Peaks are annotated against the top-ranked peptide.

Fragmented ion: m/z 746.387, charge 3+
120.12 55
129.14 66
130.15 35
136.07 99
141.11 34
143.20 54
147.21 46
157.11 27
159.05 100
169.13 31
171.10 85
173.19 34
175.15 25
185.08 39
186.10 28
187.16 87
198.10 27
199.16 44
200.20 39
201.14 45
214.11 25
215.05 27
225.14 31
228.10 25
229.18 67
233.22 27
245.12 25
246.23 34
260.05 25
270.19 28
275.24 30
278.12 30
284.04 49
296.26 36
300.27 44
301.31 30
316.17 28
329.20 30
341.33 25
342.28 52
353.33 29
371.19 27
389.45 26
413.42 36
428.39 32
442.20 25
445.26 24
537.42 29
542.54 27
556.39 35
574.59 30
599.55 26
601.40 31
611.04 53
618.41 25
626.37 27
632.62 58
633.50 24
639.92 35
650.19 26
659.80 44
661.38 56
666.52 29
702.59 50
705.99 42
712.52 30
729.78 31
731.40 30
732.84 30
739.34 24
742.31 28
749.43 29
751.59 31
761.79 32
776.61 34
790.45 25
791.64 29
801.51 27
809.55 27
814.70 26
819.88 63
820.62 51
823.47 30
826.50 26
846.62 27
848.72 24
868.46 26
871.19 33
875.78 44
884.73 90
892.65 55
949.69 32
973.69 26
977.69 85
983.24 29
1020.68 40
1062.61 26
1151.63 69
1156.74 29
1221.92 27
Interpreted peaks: y1 +K 147.21 | y2 +K 275.24 | y5 +NIV 601.40 | y6 +T 702.59 | y11++ 639.92 | y13++ +GE 732.84 | y14++ +S 776.61 | y15++ +S 819.88 | y16++ +E 884.73 | y17++ +W 977.69 | b2 +GI 171.10 | b3 +L 284.04 | y1-H2O 129.14 | a2 143.20 | imm Y 136.07 | imm W 159.05
Candidate: GILWESSGEGEYNITNIVKK, 99%
PTMs: none | Theoretical neutral mass: 2236.1376 Da | Explained intensity: 25% | Bonds covered: 11 of 19 | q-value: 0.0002 | Source protein: Chaperone protein HtpG (htpG, P57555) | Protein positions: 153-172 | Observed mass: 2236.139 Da | Stretches of unproven order: G1-I2, G8-E9, G10-I14, N16-V18

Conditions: The sample derives from Buchnera aphidicola str. APS (Acyrthosiphon pisum). Experimental condition: strain: APS (symbiont of Acyrthosiphon pisum); material: Buchnera cells isolated from pea aphids; host: Acyrthosiphon pisum line LSR1, 4th instar. The enzyme used for digestion was trypsin. Spectra from Orbitrap Fusion. Fragment tolerance: 0.5 m/z.